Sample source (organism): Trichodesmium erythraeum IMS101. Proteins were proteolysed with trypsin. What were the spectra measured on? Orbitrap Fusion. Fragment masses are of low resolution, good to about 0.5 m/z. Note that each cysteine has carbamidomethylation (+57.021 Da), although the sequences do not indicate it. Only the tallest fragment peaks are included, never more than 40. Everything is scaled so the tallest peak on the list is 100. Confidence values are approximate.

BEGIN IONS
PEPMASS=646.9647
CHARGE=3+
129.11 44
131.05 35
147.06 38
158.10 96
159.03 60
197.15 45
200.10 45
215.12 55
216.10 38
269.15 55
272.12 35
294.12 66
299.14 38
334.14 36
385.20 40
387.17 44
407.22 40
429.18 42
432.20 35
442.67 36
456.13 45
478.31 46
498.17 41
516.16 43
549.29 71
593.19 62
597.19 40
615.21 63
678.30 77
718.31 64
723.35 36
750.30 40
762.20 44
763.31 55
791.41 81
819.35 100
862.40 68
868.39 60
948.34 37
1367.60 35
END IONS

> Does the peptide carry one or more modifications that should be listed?
Yes. To report: oxidation on M6.

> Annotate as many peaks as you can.
819.35 [b7], 791.41 [y7], 678.30 [y6], 549.29 [y5], 862.40 [y8], 294.12 [y2], 615.21 [b5], 269.15 [b2], 215.12 [b3++], 478.31 [y4], 762.20 [b6], 129.11 [y1-H2O], 516.16 [b4], 429.18 [b3], 407.22 [y3], 597.19 [b5-H2O], 147.06 [y1], 948.34 [b8], 432.20 [y8++]

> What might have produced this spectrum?
MHCSVM(+15.99)GEEALEAAIFK (firm, 99%)

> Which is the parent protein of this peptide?
Nitrogen fixation protein NifU (Tery_4135, Q10X81), residues 109 to 125.

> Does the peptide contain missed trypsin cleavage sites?
None present.

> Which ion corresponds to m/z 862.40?
The peak at m/z 862.40 is y8: the last 8 residues (ALEAAIFK), charge 1+.